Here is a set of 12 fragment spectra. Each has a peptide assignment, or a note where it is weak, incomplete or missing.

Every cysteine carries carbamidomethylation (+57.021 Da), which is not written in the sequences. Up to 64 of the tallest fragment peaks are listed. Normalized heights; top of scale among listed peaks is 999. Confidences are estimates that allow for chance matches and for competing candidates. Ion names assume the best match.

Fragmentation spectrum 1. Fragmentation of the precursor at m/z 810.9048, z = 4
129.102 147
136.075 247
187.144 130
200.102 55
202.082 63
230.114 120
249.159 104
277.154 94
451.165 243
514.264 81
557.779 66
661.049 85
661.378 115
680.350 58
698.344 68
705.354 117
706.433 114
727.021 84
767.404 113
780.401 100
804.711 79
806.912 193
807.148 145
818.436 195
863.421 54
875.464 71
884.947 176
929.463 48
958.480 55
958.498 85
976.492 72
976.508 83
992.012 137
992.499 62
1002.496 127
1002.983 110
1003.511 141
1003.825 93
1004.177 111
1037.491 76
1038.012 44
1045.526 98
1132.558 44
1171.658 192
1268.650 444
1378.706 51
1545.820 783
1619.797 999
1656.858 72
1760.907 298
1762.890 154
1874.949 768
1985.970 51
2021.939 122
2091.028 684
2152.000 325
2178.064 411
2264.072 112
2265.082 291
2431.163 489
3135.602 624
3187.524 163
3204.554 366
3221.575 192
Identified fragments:
1545.82 y13
1760.91 y15 +SQ
1874.95 y16 +N
1002.50 y17^2+ +E
2091.03 y18 +S
2178.06 y19 +S
2265.08 y20 +S
202.08 b2 +NS
705.35 b6
818.44 b7 +L
875.46 b8 +G
976.51 b9 +T
129.10 y1-H2O
1656.86 y14-NH3
929.46 y16-NH3^2+
1985.97 y17-H2O
1037.49 y18-NH3^2+
958.50 b9-H2O
1045.53 b10-H2O
1132.56 b11-H2O
Hits:
  NSDKFLLGTSSSENSQPAHLHELLCSLQK [0.90]
Mods: only the fixed ones; Measured neutral mass: 3239.590 Da

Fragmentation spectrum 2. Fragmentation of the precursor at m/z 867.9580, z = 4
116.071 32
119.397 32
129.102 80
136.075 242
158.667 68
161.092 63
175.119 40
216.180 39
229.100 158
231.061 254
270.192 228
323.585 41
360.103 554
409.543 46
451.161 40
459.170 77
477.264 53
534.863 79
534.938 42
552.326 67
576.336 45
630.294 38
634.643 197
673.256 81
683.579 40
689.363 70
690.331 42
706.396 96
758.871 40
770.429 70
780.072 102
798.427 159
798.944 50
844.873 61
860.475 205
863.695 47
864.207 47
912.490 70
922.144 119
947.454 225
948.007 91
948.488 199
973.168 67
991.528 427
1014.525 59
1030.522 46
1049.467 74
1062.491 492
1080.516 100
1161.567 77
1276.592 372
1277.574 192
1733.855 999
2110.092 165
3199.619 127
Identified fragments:
175.12 y1 +R
798.43 y15^2+
912.49 y17^2+ +DL
948.01 y18^2+ +A
991.53 y19^2+ +S
2110.09 y20 +Q
973.17 y29^3+
3199.62 y33
270.19 b2 +RI
552.33 b6
706.40 b8 +PG
860.48 b10 +PG
1014.53 b22^2+
689.36 b8-NH3
863.70 prec-NH3^4+
Hits:
  RIPGAGPGPGPGPTFQSADLGPTLMTRPGQPALTR [0.90]
Mods: none; Measured neutral mass: 3467.803 Da

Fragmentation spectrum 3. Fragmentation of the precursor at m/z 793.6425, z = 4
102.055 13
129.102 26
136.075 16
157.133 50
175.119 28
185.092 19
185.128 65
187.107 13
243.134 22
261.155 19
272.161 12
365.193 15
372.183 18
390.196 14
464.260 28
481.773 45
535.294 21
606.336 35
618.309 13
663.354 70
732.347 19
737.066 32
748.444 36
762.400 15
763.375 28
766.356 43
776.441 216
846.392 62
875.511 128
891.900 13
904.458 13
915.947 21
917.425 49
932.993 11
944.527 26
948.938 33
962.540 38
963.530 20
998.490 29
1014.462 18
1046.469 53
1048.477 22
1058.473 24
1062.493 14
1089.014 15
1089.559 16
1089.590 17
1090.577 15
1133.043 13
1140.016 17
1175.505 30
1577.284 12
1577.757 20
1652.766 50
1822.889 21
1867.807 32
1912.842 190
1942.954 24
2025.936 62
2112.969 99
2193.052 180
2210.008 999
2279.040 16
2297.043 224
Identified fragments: -
Hits: no reliable match
Measured neutral mass: 3170.541 Da

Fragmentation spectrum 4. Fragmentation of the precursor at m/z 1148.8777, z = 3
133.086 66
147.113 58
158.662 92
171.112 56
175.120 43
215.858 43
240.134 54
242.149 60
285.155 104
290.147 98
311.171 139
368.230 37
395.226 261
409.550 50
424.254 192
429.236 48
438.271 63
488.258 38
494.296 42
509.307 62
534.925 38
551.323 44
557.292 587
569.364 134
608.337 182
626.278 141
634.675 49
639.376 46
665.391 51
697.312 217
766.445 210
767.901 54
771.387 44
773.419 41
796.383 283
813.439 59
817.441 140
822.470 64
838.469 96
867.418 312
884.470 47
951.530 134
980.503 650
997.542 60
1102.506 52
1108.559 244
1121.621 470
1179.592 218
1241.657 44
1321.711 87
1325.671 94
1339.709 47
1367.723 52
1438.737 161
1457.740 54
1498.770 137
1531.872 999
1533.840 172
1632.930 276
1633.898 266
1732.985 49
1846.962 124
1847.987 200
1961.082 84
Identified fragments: -
Hits: unknown
Measured neutral mass: 3443.611 Da

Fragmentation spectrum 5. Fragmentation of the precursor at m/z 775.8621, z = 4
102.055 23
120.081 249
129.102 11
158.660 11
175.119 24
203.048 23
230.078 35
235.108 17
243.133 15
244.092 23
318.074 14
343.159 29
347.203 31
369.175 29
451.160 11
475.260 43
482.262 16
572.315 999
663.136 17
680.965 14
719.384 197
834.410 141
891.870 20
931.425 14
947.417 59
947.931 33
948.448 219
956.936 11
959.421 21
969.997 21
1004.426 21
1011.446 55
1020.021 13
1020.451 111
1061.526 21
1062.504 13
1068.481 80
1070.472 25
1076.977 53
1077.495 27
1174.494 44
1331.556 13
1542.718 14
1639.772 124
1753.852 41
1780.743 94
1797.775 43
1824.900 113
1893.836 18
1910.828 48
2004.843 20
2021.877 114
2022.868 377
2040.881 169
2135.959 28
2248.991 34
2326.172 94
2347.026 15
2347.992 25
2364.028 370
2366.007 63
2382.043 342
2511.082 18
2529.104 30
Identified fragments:
175.12 y1 +R
347.20 y3 +TA
475.26 y4 +Q
572.32 y5 +P
719.38 y6 +F
834.41 y7 +D
948.45 y8 +N
1061.53 y9 +I
244.09 b2 +QD
1797.78 b15
1910.83 b16 +L
1020.45 b17^2+ +E
1076.98 b18^2+ +I
2382.04 b20 +ND
2529.10 b21 +F
931.43 y8-NH3
1780.74 b15-NH3
1893.84 b16-NH3
947.42 b16-NH3^2+
2021.88 b17-H2O
2022.87 b17-NH3
1011.45 b17-H2O^2+
2135.96 b18-NH3
1068.48 b18-NH3^2+
2248.99 b19-H2O
2364.03 b20-H2O
2511.08 b21-H2O
230.08 int ND
235.11 int SF
243.13 int EL
343.16 int IND
102.06 E immonium
120.08 F immonium
Hits:
  QDGGQNESFKRYEEELEINDFPQTAR [0.90]
Mods: none; Measured neutral mass: 3099.419 Da

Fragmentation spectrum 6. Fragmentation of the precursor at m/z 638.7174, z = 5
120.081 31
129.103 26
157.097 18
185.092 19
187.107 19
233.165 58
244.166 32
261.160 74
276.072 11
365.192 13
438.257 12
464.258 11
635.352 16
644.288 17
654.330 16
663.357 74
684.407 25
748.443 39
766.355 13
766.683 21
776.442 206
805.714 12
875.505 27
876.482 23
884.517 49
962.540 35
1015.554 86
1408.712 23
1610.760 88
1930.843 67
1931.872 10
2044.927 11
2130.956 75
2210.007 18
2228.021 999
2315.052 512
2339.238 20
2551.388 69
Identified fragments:
875.51 y8
438.26 y8^2+
962.54 y9 +S
2228.02 b18
2315.05 b19 +S
2210.01 b18-H2O
Hits:
  VTNELYTVMKTYHM(+15.99)YHAESISAESKLK [0.30]
  VTNELYTVM(+15.99)KTYHMYHAESISAESKLK [0.30]
  something unlisted [0.40]
These differ only in where the modification sits.
Measured neutral mass: 3188.551 Da

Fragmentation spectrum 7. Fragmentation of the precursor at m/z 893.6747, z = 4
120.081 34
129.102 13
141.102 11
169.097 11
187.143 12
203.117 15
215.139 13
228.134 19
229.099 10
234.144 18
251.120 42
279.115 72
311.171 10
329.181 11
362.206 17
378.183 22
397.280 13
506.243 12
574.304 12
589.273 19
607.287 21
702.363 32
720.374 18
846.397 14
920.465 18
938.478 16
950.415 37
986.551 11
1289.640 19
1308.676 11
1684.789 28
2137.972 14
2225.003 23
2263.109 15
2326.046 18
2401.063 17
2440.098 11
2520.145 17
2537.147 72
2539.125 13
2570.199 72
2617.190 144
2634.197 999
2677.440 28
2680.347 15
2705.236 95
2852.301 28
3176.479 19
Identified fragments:
234.14 y2 +SK
950.42 y8
2137.97 y18
2225.00 y19 +S
2326.05 y20 +T
2440.10 y21 +N
2537.15 y22 +P
2634.20 y23 +P
2705.24 y24 +A
2852.30 y25 +F
279.12 b2 +FM
378.18 b3 +V
506.24 b4 +Q
607.29 b5 +T
720.37 b6 +I
938.48 b8 +FA
129.10 y1-H2O
2570.20 y23-CH4SO
2617.19 y23-NH3
3176.48 y28-H2O
589.27 b5-H2O
702.36 b6-H2O
920.47 b8-H2O
251.12 a2
141.10 int AP-CO
169.10 int AP
187.14 int TI-CO
215.14 int TI
228.13 int VQ
311.17 int VQT-H2O
329.18 int VQT
362.21 int TIF
120.08 F immonium
Hits:
  FMVQTIFAPPNTSDMEAVWKEAKPDELM(+15.99)DSK [0.85]
  something unlisted [0.15]
Mods: oxidation on M28; Measured neutral mass: 3570.670 Da

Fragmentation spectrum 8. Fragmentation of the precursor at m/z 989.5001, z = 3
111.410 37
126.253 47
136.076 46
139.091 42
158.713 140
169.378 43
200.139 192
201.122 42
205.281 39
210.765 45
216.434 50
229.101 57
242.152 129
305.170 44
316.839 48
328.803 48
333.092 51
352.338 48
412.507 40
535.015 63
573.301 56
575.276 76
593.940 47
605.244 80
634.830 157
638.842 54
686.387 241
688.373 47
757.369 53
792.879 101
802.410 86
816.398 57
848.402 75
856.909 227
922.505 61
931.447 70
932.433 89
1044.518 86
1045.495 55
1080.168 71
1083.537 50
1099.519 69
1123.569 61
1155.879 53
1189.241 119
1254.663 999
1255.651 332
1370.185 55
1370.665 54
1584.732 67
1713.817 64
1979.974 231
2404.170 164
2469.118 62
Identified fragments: -
Hits: none found
Measured neutral mass: 2965.478 Da

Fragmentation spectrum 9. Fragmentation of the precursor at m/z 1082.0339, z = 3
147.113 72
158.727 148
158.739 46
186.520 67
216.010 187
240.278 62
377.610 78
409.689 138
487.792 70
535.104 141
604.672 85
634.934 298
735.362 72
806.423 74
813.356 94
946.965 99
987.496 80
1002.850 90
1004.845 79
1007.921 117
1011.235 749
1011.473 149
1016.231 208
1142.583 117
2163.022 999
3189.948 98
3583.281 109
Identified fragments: -
Hits: unassigned
Measured neutral mass: 3243.080 Da

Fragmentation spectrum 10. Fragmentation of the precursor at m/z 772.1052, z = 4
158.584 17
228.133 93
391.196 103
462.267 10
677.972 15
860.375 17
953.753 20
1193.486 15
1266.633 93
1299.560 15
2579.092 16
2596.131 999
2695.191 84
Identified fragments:
391.20 y7^2+
2596.13 b24
2579.09 b24-NH3
228.13 int NL
Hits:
  VEM(+15.99)DNLDNAQTSGIEEPSETKGSM(+15.99)QKSK [0.30]
  something unlisted [0.70]
Measured neutral mass: 3084.392 Da

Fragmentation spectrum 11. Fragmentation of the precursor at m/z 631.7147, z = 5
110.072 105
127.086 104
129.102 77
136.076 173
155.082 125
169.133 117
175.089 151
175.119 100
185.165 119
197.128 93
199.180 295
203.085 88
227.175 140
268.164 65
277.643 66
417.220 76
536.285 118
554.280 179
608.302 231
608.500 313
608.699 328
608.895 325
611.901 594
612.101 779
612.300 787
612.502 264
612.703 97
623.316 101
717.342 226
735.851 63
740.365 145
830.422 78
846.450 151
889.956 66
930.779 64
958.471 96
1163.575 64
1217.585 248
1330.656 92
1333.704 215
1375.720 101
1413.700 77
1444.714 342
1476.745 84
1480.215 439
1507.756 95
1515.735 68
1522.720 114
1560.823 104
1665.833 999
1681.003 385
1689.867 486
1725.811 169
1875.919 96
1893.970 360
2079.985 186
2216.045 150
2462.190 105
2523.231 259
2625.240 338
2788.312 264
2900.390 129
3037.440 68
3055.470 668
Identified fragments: -
Hits: no confident match
Measured neutral mass: 3153.537 Da

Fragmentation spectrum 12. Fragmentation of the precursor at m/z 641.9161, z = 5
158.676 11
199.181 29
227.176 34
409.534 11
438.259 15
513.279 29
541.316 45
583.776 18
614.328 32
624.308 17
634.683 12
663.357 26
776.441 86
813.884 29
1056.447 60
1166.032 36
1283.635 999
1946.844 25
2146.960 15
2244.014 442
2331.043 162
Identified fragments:
438.26 y8^2+
2244.01 b18
2331.04 b19 +S
1166.03 b19^2+
Hits:
  VTNELYTVM(+15.99)KTYHM(+15.99)YHAESISAESKLK [0.60]
  something unlisted [0.40]
Measured neutral mass: 3204.544 Da

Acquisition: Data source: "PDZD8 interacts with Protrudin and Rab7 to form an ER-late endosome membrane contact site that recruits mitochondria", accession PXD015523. In terms of species, the sample is from Homo sapiens. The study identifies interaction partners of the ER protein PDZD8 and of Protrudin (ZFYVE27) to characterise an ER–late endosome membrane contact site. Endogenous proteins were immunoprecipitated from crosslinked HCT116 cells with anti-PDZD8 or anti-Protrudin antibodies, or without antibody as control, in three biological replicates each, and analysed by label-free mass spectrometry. DSP-crosslinked HCT116 lysates; antibody pull-down on protein G magnetic beads, on-column trypsin digestion, C18 StageTips; 50 cm PepMap column, 140 min gradient, Q Exactive Plus, data-dependent top-10 HCD; MaxQuant/Andromeda peak lists. Protease: trypsin. What were the spectra measured on? Q Exactive Plus. Fragment peaks have been charge-reduced to 1+ wherever their charge could be determined.